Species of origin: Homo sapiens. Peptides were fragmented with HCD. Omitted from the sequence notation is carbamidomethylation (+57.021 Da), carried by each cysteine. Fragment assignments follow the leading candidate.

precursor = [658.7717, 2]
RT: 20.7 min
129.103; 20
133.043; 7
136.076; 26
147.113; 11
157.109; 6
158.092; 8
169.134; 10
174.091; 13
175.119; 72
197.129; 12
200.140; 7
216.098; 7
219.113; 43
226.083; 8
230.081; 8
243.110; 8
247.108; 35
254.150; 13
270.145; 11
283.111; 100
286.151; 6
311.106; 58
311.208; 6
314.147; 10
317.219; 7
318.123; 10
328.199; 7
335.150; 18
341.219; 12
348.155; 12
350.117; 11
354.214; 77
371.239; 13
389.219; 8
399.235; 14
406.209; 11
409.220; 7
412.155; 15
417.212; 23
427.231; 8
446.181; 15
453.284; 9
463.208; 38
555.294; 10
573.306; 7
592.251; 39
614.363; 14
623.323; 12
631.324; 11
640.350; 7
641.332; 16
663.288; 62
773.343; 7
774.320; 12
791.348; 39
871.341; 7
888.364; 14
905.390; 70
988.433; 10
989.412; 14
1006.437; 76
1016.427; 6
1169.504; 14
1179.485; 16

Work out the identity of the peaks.
283.11 → a2
1006.44 → y8
175.12 → y1
905.39 → y7
663.29 → y5
311.11 → b2
592.25 → y4
791.35 → y6
463.21 → y3
247.11 → b2-CH4SO
136.08 → Y immonium
335.15 → y2
446.18 → y3-NH3
412.16 → b3
989.41 → y8-NH3
1169.50 → y9
888.36 → y7-NH3
348.16 → b3-CH4SO
774.32 → y6-NH3
988.43 → y8-H2O
318.12 → y2-NH3
314.15 → int. NQA
243.11 → int. NQ
158.09 → y1-NH3
216.10 → int. TN
773.34 → y6-H2O
133.04 → C(cam) immonium
157.11 → y1-H2O

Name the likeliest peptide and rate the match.
M[Oxidation]YTNQAEQCR
ID confidence: confident
Also possible: -